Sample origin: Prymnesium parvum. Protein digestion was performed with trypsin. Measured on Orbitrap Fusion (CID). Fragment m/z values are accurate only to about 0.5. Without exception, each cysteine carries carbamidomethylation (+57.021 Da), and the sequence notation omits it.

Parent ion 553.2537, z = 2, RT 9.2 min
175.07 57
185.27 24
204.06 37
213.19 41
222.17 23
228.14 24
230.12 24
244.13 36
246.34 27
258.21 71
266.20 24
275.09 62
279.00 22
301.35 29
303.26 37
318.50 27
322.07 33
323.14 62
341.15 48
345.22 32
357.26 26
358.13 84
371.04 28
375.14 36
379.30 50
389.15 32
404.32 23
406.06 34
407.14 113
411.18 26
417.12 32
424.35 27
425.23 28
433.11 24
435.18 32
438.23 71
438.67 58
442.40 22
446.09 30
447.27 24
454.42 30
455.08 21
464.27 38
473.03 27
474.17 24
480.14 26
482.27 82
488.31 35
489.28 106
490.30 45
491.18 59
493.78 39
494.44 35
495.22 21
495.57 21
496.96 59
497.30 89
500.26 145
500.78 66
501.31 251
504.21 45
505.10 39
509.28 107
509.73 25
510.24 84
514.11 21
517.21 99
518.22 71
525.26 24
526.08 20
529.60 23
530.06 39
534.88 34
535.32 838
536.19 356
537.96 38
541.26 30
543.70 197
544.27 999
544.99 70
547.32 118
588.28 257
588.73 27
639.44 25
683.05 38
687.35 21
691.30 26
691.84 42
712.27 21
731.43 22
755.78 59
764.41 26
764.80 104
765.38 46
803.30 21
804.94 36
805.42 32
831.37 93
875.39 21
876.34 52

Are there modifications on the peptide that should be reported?
No reportable modification.

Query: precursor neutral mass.
Evaluating 2 × (m/z − 1.00728) gives 1104.493 Da.

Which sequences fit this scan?
QTAGCSPTGAR [almost certain]

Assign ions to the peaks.
y1 175.07; y2-H2O 228.14; b2 230.12; b4-NH3 341.15; b4 358.13; y10^2 489.28; b5-H2O 500.26; y5 501.31; p-H2O^2 544.27; y6 588.28; b8 803.30; y8 805.42; y9 876.34